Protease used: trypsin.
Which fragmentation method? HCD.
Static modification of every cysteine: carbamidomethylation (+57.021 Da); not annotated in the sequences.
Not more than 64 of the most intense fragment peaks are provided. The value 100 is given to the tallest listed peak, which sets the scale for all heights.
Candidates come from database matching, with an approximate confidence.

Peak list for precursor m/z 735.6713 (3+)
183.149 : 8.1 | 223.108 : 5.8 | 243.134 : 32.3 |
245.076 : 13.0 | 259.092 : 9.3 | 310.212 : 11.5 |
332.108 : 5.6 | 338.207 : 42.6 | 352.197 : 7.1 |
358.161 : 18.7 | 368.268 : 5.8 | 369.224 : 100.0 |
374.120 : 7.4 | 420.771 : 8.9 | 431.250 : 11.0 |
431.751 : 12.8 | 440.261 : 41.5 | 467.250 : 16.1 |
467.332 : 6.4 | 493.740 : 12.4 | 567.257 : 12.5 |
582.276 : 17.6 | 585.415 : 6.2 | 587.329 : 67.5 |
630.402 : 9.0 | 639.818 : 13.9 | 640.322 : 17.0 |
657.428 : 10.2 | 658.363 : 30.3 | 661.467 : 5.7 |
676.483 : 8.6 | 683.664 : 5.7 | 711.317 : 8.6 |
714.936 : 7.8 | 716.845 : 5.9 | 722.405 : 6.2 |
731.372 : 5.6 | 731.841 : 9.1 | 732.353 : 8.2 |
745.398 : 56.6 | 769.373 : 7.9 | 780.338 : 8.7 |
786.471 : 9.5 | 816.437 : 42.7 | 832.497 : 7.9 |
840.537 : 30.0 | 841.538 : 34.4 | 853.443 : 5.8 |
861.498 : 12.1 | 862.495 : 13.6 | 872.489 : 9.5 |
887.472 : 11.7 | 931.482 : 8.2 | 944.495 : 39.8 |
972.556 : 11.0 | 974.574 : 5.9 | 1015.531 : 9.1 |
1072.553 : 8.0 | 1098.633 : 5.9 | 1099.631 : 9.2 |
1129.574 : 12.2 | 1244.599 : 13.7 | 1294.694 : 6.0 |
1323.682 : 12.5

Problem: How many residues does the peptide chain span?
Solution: The peptide is 22 residues long.

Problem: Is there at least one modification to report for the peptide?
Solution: Yes. Mods: cyclisation to pyroglutamate on the N-terminus.

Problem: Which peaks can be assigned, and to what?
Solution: 369.224 (y3 +PPR); 440.261 (y4 +A); 587.329 (y5 +F); 658.363 (y6 +A); 745.398 (y7 +S); 816.437 (y8 +A); 887.472 (y9 +A); 944.495 (y10 +G); 1015.531 (y11 +A); 1072.553 (y12 +G); 1129.574 (y13 +G); 1244.599 (y14 +D); 338.207 (b3 +(-17.03)-QLL); 467.250 (b4 +E); 582.276 (b5 +D); 711.317 (b6 +E); 352.197 (y3-NH3); 780.338 (b7-H2O); 310.212 (a3); 243.134 (internal-LE); 245.076 (internal-ED); 332.108 (internal-DES); 358.161 (internal-LED); 374.120 (internal-EDE)

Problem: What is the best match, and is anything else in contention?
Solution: (-17.03)-QLLEDESYDGGAGAASAFAPPR (confidence 99%)

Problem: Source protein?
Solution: Progesterone receptor (PGR, P06401), residues 322 to 343.

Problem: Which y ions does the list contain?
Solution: y3, y4, y5, y6, y7, y8, y9, y10, y11, y12, y13 and y14.

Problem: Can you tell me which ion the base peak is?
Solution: m/z 369.224 is labelled y3, which refers to the last 3 residues (PPR), charge 1+.

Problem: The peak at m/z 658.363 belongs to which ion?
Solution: Identity of m/z 658.363: y6 - the last 6 residues (AFAPPR), charge 1+.